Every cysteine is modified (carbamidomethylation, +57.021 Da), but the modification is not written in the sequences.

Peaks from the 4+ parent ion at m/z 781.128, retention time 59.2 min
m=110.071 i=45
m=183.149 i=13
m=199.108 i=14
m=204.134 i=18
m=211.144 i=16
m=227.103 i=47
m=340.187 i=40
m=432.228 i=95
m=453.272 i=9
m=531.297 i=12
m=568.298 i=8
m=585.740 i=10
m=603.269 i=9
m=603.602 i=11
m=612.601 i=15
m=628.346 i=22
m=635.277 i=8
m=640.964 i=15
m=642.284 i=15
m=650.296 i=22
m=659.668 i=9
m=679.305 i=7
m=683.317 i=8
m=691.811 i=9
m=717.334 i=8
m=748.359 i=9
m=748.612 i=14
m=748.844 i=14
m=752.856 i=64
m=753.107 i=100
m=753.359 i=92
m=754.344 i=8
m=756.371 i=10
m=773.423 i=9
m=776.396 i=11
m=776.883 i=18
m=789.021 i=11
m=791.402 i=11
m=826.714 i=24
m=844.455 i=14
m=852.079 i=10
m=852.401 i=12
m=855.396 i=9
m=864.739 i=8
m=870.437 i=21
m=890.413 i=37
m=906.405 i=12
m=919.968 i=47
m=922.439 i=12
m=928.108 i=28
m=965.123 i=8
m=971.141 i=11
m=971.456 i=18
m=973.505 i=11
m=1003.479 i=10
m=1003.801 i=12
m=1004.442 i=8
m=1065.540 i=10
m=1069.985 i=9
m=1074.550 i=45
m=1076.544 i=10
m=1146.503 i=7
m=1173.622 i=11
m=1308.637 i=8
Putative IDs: {"IPEIN(+0.98)SSDMSAHVTSPSGHVTEAEIVPMGK": "high, 95%"}
Modifications: deamidation on N5
Chemical formula: C132H213N35O48S2
Monoisotopic mass: 3120.4744 Da
Protein match: Filamin-B (Flnb, Q80X90)
Location: 2121-2150
Protein's organism: Mus musculus
Peak annotations: 110.071 (immonium H) | 183.149 (a2) | 199.108 (int PE-CO) | 204.134 (y2) | 211.144 (b2) | 227.103 (int PE) | 340.187 (b3) | 432.228 (y4) | 453.272 (b4) | 531.297 (y5) | 568.298 (b5) | 642.284 (b12 2+) | 650.296 (b19 3+) | 683.317 (b20 3+) | 691.811 (b13 2+) | 752.856 (y29 4+) | 753.107 (y29 4+ isotope) | 753.359 (y29 4+ 2nd isotope) | 773.423 (y7) | 776.396 (y15 2+) | 826.714 (b24 3+) | 844.455 (y8) | 870.437 (y17 2+) | 890.413 (y26 3+) | 906.405 (b18 2+) | 919.968 (y18 2+) | 928.108 (y27 3+) | 973.505 (y9) | 1003.479 (y29 3+) | 1074.550 (y10) | 1146.503 (b11) | 1173.622 (y11)

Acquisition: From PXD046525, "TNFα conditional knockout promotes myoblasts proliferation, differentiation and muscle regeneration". The biological material was derived from Mus musculus. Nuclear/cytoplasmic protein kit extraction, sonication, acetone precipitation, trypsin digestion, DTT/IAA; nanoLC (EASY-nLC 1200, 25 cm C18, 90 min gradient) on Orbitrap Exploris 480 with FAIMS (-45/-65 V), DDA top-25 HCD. The sample was digested using trypsin. Instrument and fragmentation method: Orbitrap Exploris 480, HCD.